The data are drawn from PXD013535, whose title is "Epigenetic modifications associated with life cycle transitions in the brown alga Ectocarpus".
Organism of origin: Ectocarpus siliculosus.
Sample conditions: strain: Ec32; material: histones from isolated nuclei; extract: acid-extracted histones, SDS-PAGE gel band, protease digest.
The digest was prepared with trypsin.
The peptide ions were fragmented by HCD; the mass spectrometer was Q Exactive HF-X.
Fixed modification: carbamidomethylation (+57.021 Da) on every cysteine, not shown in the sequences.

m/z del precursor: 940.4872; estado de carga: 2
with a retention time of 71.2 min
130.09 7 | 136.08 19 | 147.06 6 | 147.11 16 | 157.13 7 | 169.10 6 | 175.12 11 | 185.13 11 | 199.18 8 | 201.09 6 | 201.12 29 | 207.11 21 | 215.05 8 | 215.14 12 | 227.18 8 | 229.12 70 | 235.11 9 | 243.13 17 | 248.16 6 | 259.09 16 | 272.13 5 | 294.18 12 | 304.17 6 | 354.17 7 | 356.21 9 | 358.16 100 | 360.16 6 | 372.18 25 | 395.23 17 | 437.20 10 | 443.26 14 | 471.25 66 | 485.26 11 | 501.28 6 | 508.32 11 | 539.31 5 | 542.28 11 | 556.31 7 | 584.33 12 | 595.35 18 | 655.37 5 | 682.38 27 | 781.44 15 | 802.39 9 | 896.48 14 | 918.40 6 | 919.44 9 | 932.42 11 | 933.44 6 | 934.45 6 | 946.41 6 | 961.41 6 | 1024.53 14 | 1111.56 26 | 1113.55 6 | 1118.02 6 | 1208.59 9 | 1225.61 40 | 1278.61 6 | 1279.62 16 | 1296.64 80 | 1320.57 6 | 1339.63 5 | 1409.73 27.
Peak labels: 358.16 -> b3 | 1296.64 -> y12 | 229.12 -> b2 | 471.25 -> b4 | 1225.61 -> y11 | 201.12 -> a2 | 1409.73 -> y13 | 682.38 -> y6 | 1111.56 -> y10 | 372.18 -> int EEL | 595.35 -> y5 | 243.13 -> int EL | 395.23 -> y3 | 1279.62 -> y12-NH3 | 259.09 -> int EE | 147.11 -> y1 | 781.44 -> y7 | 1024.53 -> y9 | 896.48 -> y8 | 294.18 -> y2 | 215.14 -> int LT | 584.33 -> b5 | 508.32 -> y4 | 185.13 -> int IA | 485.26 -> int EELI | 1208.59 -> y11-NH3 | 199.18 -> int LI-CO | 227.18 -> int LI | 130.09 -> y1-NH3 | 354.17 -> int EEL-H2O | 157.13 -> int IA-CO
Putative peptide: VEELIANSQDVSSLTFK
Assignment confidence: 99%
Alternative assignments: nothing close
Mods: none
Formula: C82H134N20O30
Precursor error: +1.3 ppm
Matched intensity: 74%
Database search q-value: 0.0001
Protein: DEK-C domain-containing protein (Esi_0688_0006, D7G5Y5)
Protein positions: 82-98
Observed mass: 1878.960 Da